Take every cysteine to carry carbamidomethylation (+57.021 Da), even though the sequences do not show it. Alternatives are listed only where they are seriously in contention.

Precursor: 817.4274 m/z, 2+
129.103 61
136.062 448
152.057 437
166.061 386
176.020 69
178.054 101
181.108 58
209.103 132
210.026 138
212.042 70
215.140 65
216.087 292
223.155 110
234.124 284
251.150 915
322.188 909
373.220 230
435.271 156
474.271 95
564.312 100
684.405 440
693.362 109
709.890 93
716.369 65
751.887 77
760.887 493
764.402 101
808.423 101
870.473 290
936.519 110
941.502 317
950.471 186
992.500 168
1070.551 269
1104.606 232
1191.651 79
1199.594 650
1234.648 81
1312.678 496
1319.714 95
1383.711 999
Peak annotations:
ion	m/z
internal HA-CO	181.108
internal HA	209.103
internal LT	215.140
a2	223.155
b2	251.150
b3	322.188
y3	373.220
b4	435.271
y4	474.271
b5	564.312
y6	684.405
b6	693.362
y14-H2O++	751.887
y14++	760.887
b7	764.402
p-H2O++	808.423
y8	870.473
y9	941.502
b9	950.471
y10	1070.551
y11	1199.594
y12	1312.678
y13	1383.711
Proposed sequence: IHAIEEAGEPLTPTR - almost certain, 99%
Modified residues: none
Calculated mass: 1632.8471 Da
Error: -4.2 ppm
Matched intensity: 69%
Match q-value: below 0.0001
Source protein: Oligopeptidase F (SAV1000, A0A0H3JQU5)
Location: 471-485
Precursor neutral mass: 1632.840 Da

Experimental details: Derived from Staphylococcus aureus. Sample details: material: cytoplasmic proteins; method: label-free nanoLC-MS/MS. Peptides were generated by digestion with trypsin.